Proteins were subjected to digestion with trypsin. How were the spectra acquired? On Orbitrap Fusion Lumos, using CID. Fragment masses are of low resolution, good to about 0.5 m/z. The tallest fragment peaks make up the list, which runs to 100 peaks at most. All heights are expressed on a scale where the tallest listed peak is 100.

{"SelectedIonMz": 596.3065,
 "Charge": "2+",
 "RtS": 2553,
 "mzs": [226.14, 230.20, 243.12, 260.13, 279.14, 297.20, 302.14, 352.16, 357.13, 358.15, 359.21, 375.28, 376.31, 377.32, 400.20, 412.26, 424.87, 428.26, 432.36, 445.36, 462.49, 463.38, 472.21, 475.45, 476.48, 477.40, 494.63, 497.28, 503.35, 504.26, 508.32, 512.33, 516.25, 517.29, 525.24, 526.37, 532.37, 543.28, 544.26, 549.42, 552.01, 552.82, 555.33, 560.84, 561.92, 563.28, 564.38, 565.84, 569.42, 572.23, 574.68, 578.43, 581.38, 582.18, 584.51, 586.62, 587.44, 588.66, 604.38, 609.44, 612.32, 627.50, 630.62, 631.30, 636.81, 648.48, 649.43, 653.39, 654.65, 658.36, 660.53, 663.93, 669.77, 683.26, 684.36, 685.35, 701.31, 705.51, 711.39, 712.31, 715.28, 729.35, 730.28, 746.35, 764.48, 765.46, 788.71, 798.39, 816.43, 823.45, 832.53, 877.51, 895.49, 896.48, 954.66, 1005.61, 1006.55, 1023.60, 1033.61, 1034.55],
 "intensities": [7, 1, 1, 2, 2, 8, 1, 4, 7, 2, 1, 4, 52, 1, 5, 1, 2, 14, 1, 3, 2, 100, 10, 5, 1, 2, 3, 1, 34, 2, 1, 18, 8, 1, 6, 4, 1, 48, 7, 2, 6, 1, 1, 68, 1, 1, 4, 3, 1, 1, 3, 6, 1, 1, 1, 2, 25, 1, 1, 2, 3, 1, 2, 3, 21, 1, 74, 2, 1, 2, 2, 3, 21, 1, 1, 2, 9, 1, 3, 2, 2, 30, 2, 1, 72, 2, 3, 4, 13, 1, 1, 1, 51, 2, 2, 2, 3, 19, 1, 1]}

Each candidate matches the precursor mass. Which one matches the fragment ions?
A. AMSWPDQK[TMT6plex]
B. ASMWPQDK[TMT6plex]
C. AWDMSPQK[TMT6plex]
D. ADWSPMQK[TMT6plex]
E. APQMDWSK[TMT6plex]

Answer: E, APQMDWSK[TMT6plex].

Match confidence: 0.99
Identified fragments: 279.14 = b3-H2O; 297.20 = b3; 376.31 = y1; 377.32 = y1 iso1; 428.26 = b4; 445.36 = y2-H2O; 463.38 = y2; 503.35 = y6-H2O 2+; 512.33 = y6 2+; 525.24 = b5-H2O; 543.28 = b5; 544.26 = b5 iso1; 560.84 = y7 2+; 587.44 = precursor-H2O 2+; 649.43 = y3; 701.31 = a6; 711.39 = b6-H2O; 729.35 = b6; 730.28 = b6 iso1; 764.48 = y4; 765.46 = y4 iso1; 798.39 = b7-H2O; 816.43 = b7; 895.49 = y5; 896.48 = y5 iso1; 1006.55 = y6-NH3; 1023.60 = y6